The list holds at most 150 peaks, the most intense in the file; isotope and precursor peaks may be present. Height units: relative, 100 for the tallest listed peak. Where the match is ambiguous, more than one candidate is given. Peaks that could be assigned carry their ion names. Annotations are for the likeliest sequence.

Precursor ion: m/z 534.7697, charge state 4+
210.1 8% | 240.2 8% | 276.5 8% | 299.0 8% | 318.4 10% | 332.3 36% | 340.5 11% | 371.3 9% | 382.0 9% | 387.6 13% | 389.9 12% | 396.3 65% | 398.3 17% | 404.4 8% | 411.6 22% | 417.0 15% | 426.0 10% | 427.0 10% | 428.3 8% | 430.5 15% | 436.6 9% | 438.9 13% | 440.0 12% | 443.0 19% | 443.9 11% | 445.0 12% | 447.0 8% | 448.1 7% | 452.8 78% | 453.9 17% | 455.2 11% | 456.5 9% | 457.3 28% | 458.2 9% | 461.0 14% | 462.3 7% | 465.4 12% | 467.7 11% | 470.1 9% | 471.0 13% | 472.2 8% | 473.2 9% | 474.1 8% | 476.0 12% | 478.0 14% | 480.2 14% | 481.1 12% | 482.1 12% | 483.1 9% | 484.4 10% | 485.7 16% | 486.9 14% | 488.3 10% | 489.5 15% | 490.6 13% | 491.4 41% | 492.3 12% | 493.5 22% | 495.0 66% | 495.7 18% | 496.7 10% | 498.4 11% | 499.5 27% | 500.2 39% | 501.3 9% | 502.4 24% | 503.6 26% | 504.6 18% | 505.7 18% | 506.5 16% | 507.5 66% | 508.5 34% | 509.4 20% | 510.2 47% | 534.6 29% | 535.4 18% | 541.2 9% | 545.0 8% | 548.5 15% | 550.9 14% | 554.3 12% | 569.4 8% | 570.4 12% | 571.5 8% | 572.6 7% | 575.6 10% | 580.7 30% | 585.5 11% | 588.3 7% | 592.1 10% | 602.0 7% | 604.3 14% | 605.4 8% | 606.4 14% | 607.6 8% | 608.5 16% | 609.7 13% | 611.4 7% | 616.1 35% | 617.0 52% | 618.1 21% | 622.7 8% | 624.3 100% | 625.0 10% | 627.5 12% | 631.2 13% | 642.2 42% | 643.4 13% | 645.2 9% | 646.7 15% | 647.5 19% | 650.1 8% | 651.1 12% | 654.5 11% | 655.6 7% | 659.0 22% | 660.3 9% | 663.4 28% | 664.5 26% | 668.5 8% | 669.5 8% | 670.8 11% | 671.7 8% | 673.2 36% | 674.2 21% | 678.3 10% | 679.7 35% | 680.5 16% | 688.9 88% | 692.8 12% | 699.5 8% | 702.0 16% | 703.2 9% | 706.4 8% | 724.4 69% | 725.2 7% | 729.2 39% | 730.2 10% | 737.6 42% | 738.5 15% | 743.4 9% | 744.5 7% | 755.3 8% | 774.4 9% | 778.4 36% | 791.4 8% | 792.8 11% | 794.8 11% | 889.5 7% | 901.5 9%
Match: unknown

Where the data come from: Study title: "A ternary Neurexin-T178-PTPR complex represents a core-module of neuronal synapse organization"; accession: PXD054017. The study's record names Mus musculus and Rattus norvegicus. Experimental condition: material: brain membrane fraction; treatment: affinity purification with anti-RTN4R; method: Orbitrap Elite, CID top10. The protease here was trypsin. Fragment m/z values are accurate only to about 0.5.